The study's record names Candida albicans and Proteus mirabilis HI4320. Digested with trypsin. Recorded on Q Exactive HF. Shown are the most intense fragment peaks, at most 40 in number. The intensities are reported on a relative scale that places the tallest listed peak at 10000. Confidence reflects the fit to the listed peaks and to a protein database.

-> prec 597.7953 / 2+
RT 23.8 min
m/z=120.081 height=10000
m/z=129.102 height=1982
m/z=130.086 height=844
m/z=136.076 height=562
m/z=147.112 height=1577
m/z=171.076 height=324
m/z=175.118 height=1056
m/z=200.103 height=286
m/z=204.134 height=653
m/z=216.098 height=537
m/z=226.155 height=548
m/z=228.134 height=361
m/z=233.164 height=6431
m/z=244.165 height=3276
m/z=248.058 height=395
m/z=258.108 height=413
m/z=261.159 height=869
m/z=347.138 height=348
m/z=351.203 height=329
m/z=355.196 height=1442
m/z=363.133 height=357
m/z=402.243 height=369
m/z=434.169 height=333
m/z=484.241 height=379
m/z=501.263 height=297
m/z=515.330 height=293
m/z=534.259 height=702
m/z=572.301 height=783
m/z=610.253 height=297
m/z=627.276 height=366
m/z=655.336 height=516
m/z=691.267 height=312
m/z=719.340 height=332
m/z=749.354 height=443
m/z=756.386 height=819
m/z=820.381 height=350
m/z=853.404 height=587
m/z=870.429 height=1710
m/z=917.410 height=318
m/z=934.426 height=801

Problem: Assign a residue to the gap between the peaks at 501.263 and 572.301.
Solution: The separation is 71.038, consistent with alanine (A) at residue mass 71.037.

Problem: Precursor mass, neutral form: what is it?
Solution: 1193.576 Da. Working: subtract the proton mass 1.00728 from the m/z, then multiply by 2.

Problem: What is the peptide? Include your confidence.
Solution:
  FINTM[+15.9949]AQEPK: 99%

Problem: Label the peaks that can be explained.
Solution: 120.081 = imm(F), 129.102 = y1-H2O, 130.086 = y1-NH3, 147.112 = y1, 200.103 = int. AQ, 216.098 = int. NT, 226.155 = y2-H2O, 228.134 = int. IN, 233.164 = a2, 244.165 = y2, 258.108 = int. QE, 261.159 = b2, 347.138 = int. M[+15.9949]AQ, 355.196 = y3-H2O, 363.133 = int. NTM[+15.9949], 434.169 = int. NTM[+15.9949]A, 484.241 = y4-NH3, 501.263 = y4, 572.301 = y5, 655.336 = y6-CH4SO, 719.340 = y6, 756.386 = y7-CH4SO, 820.381 = y7, 870.429 = y8-CH4SO, 917.410 = y8-NH3, 934.426 = y8

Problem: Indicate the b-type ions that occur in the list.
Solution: b2.

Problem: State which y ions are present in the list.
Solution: y1, y2, y4, y5, y6, y7 and y8.

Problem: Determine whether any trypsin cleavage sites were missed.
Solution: No.